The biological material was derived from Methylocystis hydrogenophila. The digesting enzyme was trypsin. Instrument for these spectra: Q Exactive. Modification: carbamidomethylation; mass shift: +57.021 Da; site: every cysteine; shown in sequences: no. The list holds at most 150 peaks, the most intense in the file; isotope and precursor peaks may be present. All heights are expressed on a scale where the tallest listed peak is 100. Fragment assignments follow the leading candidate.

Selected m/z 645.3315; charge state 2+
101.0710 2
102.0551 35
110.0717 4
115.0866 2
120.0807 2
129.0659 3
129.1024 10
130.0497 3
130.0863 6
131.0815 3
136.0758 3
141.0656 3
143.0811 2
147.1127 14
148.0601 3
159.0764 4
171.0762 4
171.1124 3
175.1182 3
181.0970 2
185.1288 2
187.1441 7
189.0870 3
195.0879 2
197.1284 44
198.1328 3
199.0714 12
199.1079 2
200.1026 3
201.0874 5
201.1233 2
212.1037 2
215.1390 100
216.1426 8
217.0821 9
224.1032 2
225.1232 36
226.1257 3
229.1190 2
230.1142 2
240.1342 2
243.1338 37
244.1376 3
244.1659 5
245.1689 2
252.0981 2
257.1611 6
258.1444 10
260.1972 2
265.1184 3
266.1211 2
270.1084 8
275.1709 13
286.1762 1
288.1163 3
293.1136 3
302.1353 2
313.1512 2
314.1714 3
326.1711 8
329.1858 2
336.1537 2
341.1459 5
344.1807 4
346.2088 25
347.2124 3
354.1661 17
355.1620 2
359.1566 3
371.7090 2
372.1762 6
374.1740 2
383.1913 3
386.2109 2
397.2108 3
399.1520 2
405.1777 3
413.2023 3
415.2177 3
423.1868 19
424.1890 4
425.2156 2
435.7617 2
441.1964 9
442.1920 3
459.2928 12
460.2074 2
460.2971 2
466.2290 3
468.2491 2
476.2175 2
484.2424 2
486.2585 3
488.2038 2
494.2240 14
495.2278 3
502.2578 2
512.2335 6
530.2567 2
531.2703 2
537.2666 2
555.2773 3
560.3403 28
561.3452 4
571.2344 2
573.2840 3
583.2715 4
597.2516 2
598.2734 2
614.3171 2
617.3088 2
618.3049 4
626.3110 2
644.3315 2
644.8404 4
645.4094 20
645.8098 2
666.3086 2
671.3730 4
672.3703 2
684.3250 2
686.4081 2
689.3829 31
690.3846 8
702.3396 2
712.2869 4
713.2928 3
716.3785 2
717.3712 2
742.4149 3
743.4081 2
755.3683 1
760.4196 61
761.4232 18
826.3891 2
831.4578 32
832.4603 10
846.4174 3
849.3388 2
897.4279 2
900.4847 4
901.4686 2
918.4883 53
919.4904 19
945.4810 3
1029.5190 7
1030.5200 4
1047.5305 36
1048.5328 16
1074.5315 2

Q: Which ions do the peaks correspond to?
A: imm Q = 101.0710, a_1 = 102.0551, AA-CO internal = 115.0866, y_1-H2O = 129.1024, y_1-NH3 = 130.0863, SA-CO internal = 131.0815, SA-H2O internal = 141.0656, AA internal = 143.0811, y_1 = 147.1127, SA internal = 159.0764, LA internal = 185.1288, ES-CO internal = 189.0870, ES-H2O internal = 199.0714, AQ internal = 200.1026, AE internal = 201.0874, SAA-H2O internal = 212.1037, a_2 = 215.1390, a_2 M+1 = 216.1426, ES internal = 217.0821, b_2-H2O = 225.1232, b_2-H2O M+1 = 226.1257, SAA internal = 230.1142, b_2 = 243.1338, b_2 M+1 = 244.1376, y_2-H2O = 257.1611, y_2-NH3 = 258.1444, ESA-H2O internal = 270.1084, y_2 = 275.1709, TLA internal = 286.1762, ESA internal = 288.1163, AET internal = 302.1353, y_3-NH3 = 329.1858, a_3 = 344.1807, y_3 = 346.2088, y_3 M+1 = 347.2124, b_3-H2O = 354.1661, ESAA internal = 359.1566, y_7-H2O++ = 371.7090, b_3 = 372.1762, AETL internal = 415.2177, b_4-H2O = 441.1964, y_4 = 459.2928, y_4 M+1 = 460.2971, b_5-H2O = 512.2335, y_5 = 560.3403, y_5 M+1 = 561.3452, b_6-H2O = 583.2715, y_6-H2O = 671.3730, y_6-H2O M+1 = 672.3703, y_6 = 689.3829, y_6 M+1 = 690.3846, y_7-H2O = 742.4149, y_7 = 760.4196, y_7 M+1 = 761.4232, y_8 = 831.4578, y_8 M+1 = 832.4603, y_9-H2O = 900.4847, y_9-NH3 = 901.4686, y_9 = 918.4883, y_9 M+1 = 919.4904, y_10-H2O = 1029.5190, y_10-H2O M+1 = 1030.5200, y_10 = 1047.5305, y_10 M+1 = 1048.5328

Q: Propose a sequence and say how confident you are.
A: ELESAAETLAQK
How sure: near certain